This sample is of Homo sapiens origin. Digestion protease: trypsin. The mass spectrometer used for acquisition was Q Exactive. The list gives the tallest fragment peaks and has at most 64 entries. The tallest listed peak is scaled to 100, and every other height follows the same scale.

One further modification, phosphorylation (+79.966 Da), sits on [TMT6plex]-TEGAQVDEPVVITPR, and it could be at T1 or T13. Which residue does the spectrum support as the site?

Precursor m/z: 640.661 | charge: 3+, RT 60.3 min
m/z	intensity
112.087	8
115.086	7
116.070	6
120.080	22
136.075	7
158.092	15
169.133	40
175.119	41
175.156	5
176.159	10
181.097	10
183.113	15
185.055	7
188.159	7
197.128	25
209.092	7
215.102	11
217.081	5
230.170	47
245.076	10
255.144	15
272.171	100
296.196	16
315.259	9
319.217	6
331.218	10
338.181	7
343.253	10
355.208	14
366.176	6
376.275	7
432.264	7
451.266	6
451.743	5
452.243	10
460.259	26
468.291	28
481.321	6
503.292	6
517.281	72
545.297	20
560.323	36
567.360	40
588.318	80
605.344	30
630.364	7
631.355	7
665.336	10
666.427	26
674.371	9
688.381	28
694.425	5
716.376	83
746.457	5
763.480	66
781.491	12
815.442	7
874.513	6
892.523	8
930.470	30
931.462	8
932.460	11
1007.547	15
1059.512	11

Answer: T13 ([TMT6plex]-TEGAQVDEPVVIT[Phospho]PR). T13 fits b(3)+ at 517.281, b(4)+ at 588.318 and b(5)+ at 716.376; the alternative, T1, fails to.

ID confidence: very strong
Assignments:
272.17 y(2)+
716.38 b(5)+
588.32 b(4)+
517.28 b(3)+
763.48 y(7)-H3PO4+
230.17 intact tag
175.12 y(1)+
567.36 y(5)-H3PO4+
169.13 internal PV-CO
560.32 a(4)+
930.47 b(7)+
688.38 a(5)+
468.29 y(4)-H3PO4+
666.43 y(6)-H3PO4+
460.26 b(2)+
197.13 internal PV
296.20 internal PVV
158.09 y(1)-NH3+
255.14 y(2)-NH3+
1007.55 y(9)-H3PO4+
355.21 y(3)-H3PO4+
1059.51 b(8)+
215.10 internal VD
245.08 internal DE
331.22 b(1)+
665.34 y(5)+
112.09 imm. R-NH3
892.52 y(8)-H3PO4+
815.44 b(6)+
432.26 a(2)+
217.08 internal DE-CO